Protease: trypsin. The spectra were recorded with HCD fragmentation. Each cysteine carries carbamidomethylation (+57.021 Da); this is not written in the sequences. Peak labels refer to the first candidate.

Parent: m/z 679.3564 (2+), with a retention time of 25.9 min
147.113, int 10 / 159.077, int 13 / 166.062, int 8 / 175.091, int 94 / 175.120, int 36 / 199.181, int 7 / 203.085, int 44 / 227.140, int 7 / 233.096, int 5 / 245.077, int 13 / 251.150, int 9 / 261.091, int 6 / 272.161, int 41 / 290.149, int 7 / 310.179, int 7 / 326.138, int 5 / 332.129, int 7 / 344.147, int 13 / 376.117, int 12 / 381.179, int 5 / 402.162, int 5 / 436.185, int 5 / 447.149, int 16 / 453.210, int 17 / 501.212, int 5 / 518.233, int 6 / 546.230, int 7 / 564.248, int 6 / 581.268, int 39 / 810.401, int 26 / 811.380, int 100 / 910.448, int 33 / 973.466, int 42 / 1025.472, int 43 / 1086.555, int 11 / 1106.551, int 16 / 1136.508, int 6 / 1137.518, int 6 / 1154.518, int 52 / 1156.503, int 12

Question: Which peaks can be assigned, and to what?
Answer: {"147.113": "y1", "310.179": "y2", "810.401": "y7", "973.466": "y8", "1086.555": "y9", "159.077": "b2", "272.161": "b3"}

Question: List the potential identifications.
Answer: TGLIYGSQEVYK
Confidence: 99%
Apparently also in the isolation window: AMEDVMVQYDR (2+), giving y1 175.120, b2 203.085, y2 290.149, b3 332.129, y3 453.210, y4 581.268, y6 811.380, y7 910.448, y8 1025.472, y9 1154.518